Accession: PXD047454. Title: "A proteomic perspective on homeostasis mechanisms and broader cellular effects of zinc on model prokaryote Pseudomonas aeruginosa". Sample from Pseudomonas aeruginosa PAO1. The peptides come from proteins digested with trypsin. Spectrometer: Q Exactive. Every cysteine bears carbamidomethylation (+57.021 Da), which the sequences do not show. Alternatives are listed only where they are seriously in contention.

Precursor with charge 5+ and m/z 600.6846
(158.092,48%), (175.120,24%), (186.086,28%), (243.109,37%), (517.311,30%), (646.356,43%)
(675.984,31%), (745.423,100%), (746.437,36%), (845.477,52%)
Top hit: NAADASHHASDANHQAEDGKQVVEQTIR
Match probability: 0.60
Observed mass: 2998.387 Da
Explained peaks:
m/z 745.42: y6
m/z 158.09: a2
m/z 646.36: y5
m/z 517.31: y4
m/z 186.09: b2
m/z 175.12: y1